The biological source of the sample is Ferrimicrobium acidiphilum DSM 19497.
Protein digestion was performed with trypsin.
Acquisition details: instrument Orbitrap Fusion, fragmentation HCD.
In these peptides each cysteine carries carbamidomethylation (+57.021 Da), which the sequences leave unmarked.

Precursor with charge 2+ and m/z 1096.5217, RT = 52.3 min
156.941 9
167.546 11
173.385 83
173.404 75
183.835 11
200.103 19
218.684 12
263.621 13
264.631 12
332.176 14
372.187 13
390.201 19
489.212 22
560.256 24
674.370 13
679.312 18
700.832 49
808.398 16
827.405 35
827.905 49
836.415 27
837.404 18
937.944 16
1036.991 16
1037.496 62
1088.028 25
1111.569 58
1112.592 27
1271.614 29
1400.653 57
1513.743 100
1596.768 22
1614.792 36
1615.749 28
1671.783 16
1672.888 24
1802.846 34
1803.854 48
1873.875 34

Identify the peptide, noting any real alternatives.
LLNELEHYVCEITGMAQAT
How sure: very high
Next best: -

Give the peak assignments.
b12 at 1513.74, b9 at 1111.57, b11 at 1400.65, b11^2 at 700.83, b14-NH3^2 at 827.91, b15 13C at 1803.85, b13 at 1614.79, b14-H2O^2 at 827.41, b16 at 1873.88, b15 at 1802.85, b10 at 1271.61, b14^2 at 836.42, parent-NH3^2 at 1088.03, y6-H2O at 560.26, b13-H2O at 1596.77, int. AQ at 200.10, y4 at 390.20, y7 at 679.31, b18^2 at 1036.99, b14 at 1671.78, y4-H2O at 372.19

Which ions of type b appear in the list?
b9, b10, b11, b12, b13, b14, b15, b16 and b18.

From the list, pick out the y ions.
y4 and y7.

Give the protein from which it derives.
glycine dehydrogenase (aminomethyl-transferring) (gcvPB, A0A0D8FXH1), residues 132 to 150.

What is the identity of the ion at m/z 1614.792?
mz=1614.792; ion=b13; description=the first 13 residues (LLNELEHYVCEIT), charge 1+